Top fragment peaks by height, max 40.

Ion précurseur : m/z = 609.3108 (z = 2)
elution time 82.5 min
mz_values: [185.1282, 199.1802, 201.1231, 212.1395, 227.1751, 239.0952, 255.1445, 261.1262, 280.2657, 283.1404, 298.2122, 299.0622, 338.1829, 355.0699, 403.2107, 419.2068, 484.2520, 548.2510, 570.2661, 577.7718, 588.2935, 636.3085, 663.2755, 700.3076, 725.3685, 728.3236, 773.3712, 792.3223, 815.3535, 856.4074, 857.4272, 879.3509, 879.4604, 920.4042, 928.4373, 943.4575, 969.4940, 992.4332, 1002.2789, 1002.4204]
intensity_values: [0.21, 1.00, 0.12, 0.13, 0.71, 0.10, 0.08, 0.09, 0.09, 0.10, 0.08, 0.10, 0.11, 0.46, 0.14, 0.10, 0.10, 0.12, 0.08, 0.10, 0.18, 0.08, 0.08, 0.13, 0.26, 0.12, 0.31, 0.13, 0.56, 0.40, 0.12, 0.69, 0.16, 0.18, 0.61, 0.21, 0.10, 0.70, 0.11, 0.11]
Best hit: ALIM(+15.99)NAANPMR [90%]
Mods: oxidation on M4 | Intensity explained: 17% | Cleavages seen: 5 of 10 | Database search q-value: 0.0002 | Source protein: Polysulfide reductase, subunit A, putative (CT0496, Q8KF36) | Residues: 552-562
Ions assigned: 403.21 (y3+); 588.29 (y5+); 773.37 (y7+); 920.40 (y8+); 185.13 (b2+); 298.21 (b3+); 856.41 (y8-CH4SO+); 969.49 (y9-CH4SO+)
Apparently also in the isolation window: ILLSEDEM(+15.99)PR (2+), giving 227.18 (b2+); 419.21 (y3+); 548.25 (y4+); 663.28 (y5+); 792.32 (y6+); 879.35 (y7+); 992.43 (y8+)

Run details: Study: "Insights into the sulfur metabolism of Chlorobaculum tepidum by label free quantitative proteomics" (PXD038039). Species sampled: Chlorobaculum tepidum TLS. The sample: material: whole cell lysate; time: 40 hours post incubation. Enzyme used for proteolysis: trypsin. Ion dissociation was performed by HCD.